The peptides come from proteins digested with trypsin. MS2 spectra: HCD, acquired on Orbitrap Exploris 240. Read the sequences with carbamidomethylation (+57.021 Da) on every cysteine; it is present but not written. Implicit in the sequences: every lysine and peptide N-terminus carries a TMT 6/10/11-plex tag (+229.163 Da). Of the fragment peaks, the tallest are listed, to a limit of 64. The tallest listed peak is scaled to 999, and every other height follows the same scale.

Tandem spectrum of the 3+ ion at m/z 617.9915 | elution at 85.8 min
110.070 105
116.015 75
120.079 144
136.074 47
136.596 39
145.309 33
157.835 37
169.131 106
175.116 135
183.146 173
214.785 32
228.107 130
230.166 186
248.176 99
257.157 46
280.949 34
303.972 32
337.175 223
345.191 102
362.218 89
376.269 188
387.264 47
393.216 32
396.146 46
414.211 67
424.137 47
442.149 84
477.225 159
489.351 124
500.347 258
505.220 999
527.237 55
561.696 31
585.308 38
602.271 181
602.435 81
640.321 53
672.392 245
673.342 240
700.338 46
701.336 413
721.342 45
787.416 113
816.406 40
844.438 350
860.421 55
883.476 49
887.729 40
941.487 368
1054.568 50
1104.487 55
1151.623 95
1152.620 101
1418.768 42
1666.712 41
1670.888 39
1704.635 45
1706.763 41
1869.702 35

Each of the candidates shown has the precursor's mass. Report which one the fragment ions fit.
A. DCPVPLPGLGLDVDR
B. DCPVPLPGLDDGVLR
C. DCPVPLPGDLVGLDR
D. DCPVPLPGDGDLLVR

DCPVPLPGDGDLLVR, labeled D. The number of matched b and y ions is 10 for A, 11 for B, 11 for C and 13 for D.

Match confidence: almost certain
Assigned peaks: 505.220 b2; 701.336 b4; 941.487 y9; 844.438 y8; 500.347 y4; 672.392 y6; 673.342 a4; 230.166 cleaved tag; 602.271 b3; 477.225 a2; 175.116 y1; 787.416 y7; 345.191 b1; 1152.620 y11 M+1; 1151.623 y11; 442.149 internal PGDGD; 414.211 y8-NH3++; 1054.568 y10; 387.264 y3; 257.157 y2-NH3